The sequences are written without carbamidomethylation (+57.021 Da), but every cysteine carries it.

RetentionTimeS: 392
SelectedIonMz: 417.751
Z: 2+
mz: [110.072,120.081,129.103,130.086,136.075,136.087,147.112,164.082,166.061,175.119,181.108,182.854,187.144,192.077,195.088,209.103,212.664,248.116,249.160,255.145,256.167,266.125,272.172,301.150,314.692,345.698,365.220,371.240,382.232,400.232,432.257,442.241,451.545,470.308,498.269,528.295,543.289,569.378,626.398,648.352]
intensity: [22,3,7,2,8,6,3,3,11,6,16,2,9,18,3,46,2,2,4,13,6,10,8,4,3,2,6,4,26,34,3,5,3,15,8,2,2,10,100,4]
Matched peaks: 175.119 -> y1 +R, 272.172 -> y2 +P, 371.240 -> y3 +V, 470.308 -> y4 +V, 569.378 -> y5 +V, 626.398 -> y6 +G, 382.232 -> y7++ +H, 209.103 -> b2 +AH, 266.125 -> b3 +G, 255.145 -> y2-NH3, 248.116 -> b3-H2O, 181.108 -> a2, 195.088 -> internal-HG, 256.167 -> internal-GVV, 110.072 -> Imm-H
Leading candidate: AHGVVVPR
Confidence: almost certain, 99%
Modified residues: none
Monoisotopic mass: 833.4872 Da
Bond coverage: 7 of 7
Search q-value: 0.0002
Protein match: UTP--glucose-1-phosphate uridylyltransferase (UGP1, P32861)
Position in protein: 374-381
Precursor neutral mass: 833.487 Da
Specificity: one end was not made by the enzyme
Residues whose order the peaks leave open: none

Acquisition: The sample was sourced from Saccharomyces cerevisiae. Sample conditions: material: affinity-purified protein complexes from cell lysate; medium: YPD rich medium; time: grown to OD600 1.0; extract: anti-FLAG or IgG bead affinity purification, on-bead trypsin digest. The proteins were cleaved with trypsin. Instrument: Q Exactive HF; fragmentation: HCD.